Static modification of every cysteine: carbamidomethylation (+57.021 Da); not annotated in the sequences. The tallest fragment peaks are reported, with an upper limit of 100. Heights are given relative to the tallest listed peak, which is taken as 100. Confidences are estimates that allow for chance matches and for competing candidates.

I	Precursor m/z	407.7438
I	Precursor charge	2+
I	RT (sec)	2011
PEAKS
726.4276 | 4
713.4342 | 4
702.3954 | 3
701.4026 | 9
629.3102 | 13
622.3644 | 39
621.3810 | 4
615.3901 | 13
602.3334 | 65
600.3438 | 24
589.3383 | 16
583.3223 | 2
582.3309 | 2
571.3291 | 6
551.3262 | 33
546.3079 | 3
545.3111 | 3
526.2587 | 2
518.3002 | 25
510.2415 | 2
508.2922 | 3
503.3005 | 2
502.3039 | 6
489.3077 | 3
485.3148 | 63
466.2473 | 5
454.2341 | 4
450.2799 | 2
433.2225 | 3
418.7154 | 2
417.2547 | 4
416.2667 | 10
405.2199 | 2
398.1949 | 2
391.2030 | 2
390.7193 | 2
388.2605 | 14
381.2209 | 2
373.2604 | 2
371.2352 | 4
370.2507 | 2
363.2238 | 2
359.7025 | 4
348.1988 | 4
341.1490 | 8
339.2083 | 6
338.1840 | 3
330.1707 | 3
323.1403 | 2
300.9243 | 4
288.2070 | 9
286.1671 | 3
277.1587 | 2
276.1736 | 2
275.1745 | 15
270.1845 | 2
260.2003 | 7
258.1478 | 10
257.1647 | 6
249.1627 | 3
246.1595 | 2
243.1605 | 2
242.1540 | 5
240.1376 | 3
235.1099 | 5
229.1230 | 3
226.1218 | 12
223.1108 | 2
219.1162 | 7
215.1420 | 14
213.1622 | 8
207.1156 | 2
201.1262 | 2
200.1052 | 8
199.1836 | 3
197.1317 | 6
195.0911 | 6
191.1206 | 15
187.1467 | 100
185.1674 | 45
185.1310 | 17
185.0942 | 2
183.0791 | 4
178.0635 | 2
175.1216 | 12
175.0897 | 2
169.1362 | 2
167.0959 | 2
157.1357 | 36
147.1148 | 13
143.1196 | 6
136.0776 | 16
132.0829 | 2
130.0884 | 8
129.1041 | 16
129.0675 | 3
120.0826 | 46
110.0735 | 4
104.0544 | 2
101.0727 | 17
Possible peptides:
1) TLDPQIK (prob. 99%)
Modifications: none; Theoretical neutral mass: 813.4596 Da; Error: +16.5 ppm; Share of listed intensity explained: 33%; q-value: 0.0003; Observed mass: 813.473 Da
Identified fragments: 187.1467 (a2); 485.3148 (y4); 600.3438 (y5); 101.0727 (immonium Q); 129.1041 (y1-H2O); 388.2605 (y3); 215.1420 (b2); 147.1148 (y1); 341.1490 (DPQ internal); 130.0884 (y1-NH3); 260.2003 (y2); 197.1317 (b2-H2O); 339.2083 (PQI internal); 713.4342 (y6); 371.2352 (y3-NH3); 454.2341 (LDPQ internal); 330.1707 (b3); 370.2507 (y3-H2O); 582.3309 (y5-H2O); 583.3223 (y5-NH3); 243.1605 (y4++)
Probably mixed in: LVGEGIAR, 2+, precursor 407.75. Ions: 175.1216 (y1); 213.1622 (b2); 246.1595 (y2); 270.1845 (b3); 416.2667 (y4); 545.3111 (y5); 602.3334 (y6); 701.4026 (y7)

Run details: Experimental condition: material: bacterial cells; medium: meat simulation medium; time: exponential growth phase. Proteolytic enzyme: trypsin. MS2 spectra: HCD, acquired on Q Exactive HF-X.